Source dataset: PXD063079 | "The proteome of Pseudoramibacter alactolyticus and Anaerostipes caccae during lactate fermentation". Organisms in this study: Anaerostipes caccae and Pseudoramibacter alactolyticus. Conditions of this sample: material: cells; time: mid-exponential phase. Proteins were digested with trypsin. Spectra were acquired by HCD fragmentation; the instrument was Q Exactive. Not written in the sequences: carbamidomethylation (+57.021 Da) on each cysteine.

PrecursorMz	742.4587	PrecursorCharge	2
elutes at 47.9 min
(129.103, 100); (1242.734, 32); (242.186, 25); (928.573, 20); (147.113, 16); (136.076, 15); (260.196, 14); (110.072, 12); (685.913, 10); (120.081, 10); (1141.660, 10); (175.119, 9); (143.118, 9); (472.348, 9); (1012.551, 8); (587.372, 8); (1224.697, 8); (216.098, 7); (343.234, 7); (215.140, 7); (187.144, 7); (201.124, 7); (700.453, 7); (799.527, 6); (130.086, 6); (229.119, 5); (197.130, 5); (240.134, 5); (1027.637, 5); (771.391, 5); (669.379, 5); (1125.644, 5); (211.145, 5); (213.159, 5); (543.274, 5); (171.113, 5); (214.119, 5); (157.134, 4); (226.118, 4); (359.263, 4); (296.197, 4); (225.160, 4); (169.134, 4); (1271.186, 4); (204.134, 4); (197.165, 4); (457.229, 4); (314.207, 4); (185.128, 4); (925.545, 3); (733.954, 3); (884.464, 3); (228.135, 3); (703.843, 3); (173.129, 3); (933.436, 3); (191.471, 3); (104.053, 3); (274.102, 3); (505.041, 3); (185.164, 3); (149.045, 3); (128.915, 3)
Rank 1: LKTNVEVLDIVLK
How sure: high, 99%
Modifications: none; Formula: C68H122N16O20; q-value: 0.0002; From protein: Electron transfer flavoprotein FAD-binding domain protein (etfA, B0MCR0); Location: 255-267; Precursor neutral mass: 1482.903 Da; Order not shown by the fragments: none
Fragment annotation:
y1-H2O: 129.103
y1-NH3: 130.086
y1: 147.113
int(VL-CO): 185.164
int(VE-CO): 201.124
int(VL): 213.159
int(NV): 214.119
int(TN): 216.098
b2-NH3: 225.160
int(VE): 229.119
b2: 242.186
y2: 260.196
b3: 343.234
y3: 359.263
int(EVLD): 457.229
y4: 472.348
y5: 587.372
y12^2+: 685.913
y6: 700.453
precursor-NH3^2+: 733.954
y7: 799.527
y8: 928.573
b9: 1012.551
y9: 1027.637
b10: 1125.644
y10: 1141.660
b11: 1224.697
y11: 1242.734